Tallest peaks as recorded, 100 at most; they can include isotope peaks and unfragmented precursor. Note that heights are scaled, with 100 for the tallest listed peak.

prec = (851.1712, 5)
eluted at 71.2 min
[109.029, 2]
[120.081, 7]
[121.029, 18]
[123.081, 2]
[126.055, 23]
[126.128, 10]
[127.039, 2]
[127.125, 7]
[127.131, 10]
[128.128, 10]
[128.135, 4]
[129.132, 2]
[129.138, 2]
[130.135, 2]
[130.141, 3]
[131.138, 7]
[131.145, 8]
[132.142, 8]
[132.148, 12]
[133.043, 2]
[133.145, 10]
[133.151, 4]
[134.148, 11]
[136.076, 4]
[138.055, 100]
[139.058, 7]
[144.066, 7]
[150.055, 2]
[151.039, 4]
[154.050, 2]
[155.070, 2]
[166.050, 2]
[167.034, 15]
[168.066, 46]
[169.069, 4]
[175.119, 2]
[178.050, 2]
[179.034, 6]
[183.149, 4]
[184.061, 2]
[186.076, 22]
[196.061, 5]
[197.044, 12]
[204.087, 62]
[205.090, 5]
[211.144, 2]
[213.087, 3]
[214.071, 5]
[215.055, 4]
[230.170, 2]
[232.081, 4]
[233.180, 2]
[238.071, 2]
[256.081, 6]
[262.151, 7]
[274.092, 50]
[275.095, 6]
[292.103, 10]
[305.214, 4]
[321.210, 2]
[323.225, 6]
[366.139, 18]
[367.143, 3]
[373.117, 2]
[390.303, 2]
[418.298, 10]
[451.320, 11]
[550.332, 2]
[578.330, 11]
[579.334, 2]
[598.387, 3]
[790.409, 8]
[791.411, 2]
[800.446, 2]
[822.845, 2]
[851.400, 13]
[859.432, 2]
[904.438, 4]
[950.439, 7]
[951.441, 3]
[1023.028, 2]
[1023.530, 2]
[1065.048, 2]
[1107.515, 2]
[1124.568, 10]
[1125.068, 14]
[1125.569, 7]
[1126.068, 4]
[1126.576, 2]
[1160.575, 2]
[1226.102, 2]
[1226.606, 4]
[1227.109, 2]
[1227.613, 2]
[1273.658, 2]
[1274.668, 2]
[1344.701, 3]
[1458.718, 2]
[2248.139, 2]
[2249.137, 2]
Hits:
1. (+304.21)-LC(+57.02)PDC(+57.02)PLLAPLN(+2204.77)DSR picked at isotope +2 (fairly high)
Molecular formula: C165[13C]7H282N28[15N]2O88S2; Monoisotopic mass: 4248.8131 Da; Bond coverage: 9 of 14; Protein: Alpha-2-HS-glycoprotein (AHSG, P12763); Residues: 145-159; Taxon: Bos taurus; Neutral mass: 4250.820 Da (M+2 peak)
Peak annotations: 126.128 (reporter ion); 127.125 (reporter ion); 127.131 (reporter ion); 128.128 (reporter ion); 128.135 (reporter ion); 129.132 (reporter ion); 129.138 (reporter ion); 130.135 (reporter ion); 130.141 (reporter ion); 131.138 (reporter ion); 131.145 (reporter ion); 132.142 (reporter ion); 132.148 (reporter ion); 133.043 (C(cam) immonium); 133.145 (reporter ion); 133.151 (reporter ion); 134.148 (reporter ion); 138.055 (HexNAc fragment oxonium); 139.058 (HexNAc fragment oxonium 13C); 144.066 (HexNAc fragment oxonium); 168.066 (HexNAc-2H2O oxonium); 169.069 (HexNAc-2H2O oxonium 13C); 175.119 (y1); 183.149 (PL-CO internal); 186.076 (HexNAc-H2O oxonium); 204.087 (HexNAc oxonium); 205.090 (HexNAc oxonium 13C); 211.144 (PL internal); 213.087 (PD internal); 262.151 (y2); 274.092 (NeuAc-H2O oxonium); 275.095 (NeuAc-H2O oxonium 13C); 292.103 (NeuAc oxonium); 305.214 (tag ion); 366.139 (HexHexNAc oxonium); 367.143 (HexHexNAc oxonium 13C); 373.117 (C(+57.02)PD internal); 390.303 (a1); 418.298 (b1); 550.332 (a2); 578.330 (b2); 579.334 (b2 13C); 790.409 (b4); 791.411 (b4 13C); 950.439 (b5); 951.441 (b5 13C); 1023.028 (Y0++); 1023.530 (Y0++ 13C); 1124.568 (Y1++); 1125.068 (Y1++ 13C); 1125.569 (Y1++ 13C2); 1126.068 (Y1++ 13C3); 1160.575 (b7); 1226.102 (Y2++); 1226.606 (Y2++ 13C); 1227.109 (Y2++ 13C2); 1227.613 (Y2++ 13C3); 1273.658 (b8); 1274.668 (b8 13C); 1344.701 (b9); 2248.139 (Y1); 2249.137 (Y1 13C)

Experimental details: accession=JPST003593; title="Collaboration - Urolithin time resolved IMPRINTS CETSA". Organism(s): Homo sapiens. Sample conditions: strain: HEK293; material: cells; fraction: 8. Proteins were digested with trypsin. Note that the data were acquired on Q Exactive with HCD fragmentation.